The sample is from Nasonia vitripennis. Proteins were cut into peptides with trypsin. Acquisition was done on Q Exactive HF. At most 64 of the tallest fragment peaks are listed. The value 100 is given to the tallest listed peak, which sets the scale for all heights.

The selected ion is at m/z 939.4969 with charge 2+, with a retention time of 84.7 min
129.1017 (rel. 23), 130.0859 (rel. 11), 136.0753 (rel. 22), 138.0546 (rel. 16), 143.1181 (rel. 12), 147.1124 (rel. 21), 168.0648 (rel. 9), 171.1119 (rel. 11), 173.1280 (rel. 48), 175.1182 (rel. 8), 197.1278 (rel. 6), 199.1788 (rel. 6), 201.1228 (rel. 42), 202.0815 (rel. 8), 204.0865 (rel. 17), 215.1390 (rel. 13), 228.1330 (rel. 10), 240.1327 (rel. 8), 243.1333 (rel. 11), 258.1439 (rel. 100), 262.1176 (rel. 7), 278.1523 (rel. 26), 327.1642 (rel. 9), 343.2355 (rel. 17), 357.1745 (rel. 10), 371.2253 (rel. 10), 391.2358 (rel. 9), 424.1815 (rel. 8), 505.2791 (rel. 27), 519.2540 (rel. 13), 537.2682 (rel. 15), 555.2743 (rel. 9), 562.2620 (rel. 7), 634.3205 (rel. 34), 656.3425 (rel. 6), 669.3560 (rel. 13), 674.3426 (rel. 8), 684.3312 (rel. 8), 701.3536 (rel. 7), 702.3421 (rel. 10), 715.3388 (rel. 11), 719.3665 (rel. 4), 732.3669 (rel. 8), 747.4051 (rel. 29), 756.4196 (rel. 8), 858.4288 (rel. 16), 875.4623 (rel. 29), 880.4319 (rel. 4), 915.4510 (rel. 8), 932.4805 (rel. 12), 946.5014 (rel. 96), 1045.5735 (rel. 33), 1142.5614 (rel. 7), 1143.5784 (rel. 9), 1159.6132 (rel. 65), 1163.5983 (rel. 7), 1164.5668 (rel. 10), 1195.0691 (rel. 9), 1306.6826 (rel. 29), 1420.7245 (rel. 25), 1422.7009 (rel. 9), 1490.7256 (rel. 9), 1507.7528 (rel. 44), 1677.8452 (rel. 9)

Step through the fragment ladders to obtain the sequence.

Precursor at m/z 939.4969 and 2+, hence neutral mass 1876.979 Da.

We read the y series from the C-terminus, starting from water plus a proton (19.018):
y1 147.1124: +128.0946 = K
y2 278.1523: +131.0399 = M
y3 391.2358: +113.0835 = L/I
y4 505.2791: +114.0433 = N
y5 634.3205: +129.0414 = E
y6 747.4051: +113.0846 = L/I
y7 875.4623: +128.0572 = Q
y8 946.5014: +71.0391 = A
y9 1045.5735: +99.0721 = V
y10 1159.6132: +114.0397 = N
y11 1306.6826: +147.0694 = F
y12 1420.7245: +114.0419 = N
y13 1507.7528: +87.0283 = S
y15 1677.8452: +170.0924 = possibly A + V, or G + L/I
Gap from the last y ion to MH+: 200.14 = residues not identified by this step

b-ion series, N-terminus onward, starting at 1.007 (a proton):
b2 201.1228: +200.1155 = possibly L/I + S, or T + V
b3 258.1439: +57.0211 = G
b4 371.2253: +113.0814 = L/I
b? 719.3665: +348.1412 = residues not identified by this step
b? 932.4805: +213.1140 = possibly G + R, or N + V

Sequence with mass gaps: {200.1155}GLSNFNVAQLENLMK. Each L may be isoleucine.

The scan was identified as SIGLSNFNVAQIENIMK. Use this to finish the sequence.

200.1155: SI, 200.116 by calculation
Peptide mass: 1876.972 Da (calculated).

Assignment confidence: 0.99
Matched peaks:
b3	258.14
y8	946.50
y10	1159.61
a2	173.13
y13	1507.75
b2	201.12
y5	634.32
y9	1045.57
y7	875.46
y11	1306.68
y6	747.41
y4	505.28
y2	278.15
y12	1420.72
y1-H2O	129.10
y1	147.11
a4	343.24
y7-NH3	858.43
internal IE-CO	215.14
b9	932.48
internal IG-CO	143.12
internal IE	243.13
y1-NH3	130.09
internal IG	171.11
internal NI	228.13
b7-NH3	702.34
b4	371.23
internal IEN	357.17
b6-NH3	555.27
y15	1677.85
y13-NH3	1490.73
y3	391.24
b9-NH3	915.45
internal SN	202.08
b3-H2O	240.13
b7-H2O	701.35
internal NF	262.12
b7	719.37